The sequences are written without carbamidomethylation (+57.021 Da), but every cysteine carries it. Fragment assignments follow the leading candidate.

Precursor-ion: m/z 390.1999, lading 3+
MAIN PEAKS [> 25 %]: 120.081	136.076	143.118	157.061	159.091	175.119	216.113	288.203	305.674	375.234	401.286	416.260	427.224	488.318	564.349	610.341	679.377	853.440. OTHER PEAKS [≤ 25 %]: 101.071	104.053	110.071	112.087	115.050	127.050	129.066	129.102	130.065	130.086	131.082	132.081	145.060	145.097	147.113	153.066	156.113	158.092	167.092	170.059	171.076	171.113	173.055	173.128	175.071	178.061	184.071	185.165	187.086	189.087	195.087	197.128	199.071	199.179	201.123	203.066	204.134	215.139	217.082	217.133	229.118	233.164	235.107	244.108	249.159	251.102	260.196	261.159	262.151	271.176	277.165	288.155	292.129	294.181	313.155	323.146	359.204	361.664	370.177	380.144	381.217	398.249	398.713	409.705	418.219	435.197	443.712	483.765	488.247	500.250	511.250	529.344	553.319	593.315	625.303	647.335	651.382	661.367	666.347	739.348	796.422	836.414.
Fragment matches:
175.119  y1
288.203  y2
416.260  y3
553.319  y4
277.165  y4++
610.341  y5
305.674  y5++
796.422  y6
398.713  y6++
853.440  y7
427.224  y7++
483.765  y8++
203.066  b2
158.092  y1-NH3
271.176  y2-NH3
398.249  y3-H2O
593.315  y5-NH3
836.414  y7-NH3
175.071  a2
288.155  a3
323.146  internal GHQ
101.071  imm Q
110.071  imm H
112.087  imm R-NH3
159.091  imm W
Candidates, best first:
* SDIGWGHQIR - 0.99
Mods: none
Monoisotopic mass: 1167.5785 Da
Cleavages seen: 8 of 9
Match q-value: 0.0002
Neutral mass: 1167.578 Da
Order not shown by the fragments: S1-D2

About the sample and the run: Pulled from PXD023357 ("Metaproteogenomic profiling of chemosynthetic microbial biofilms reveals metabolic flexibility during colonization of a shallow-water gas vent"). The enzyme used for digestion was trypsin.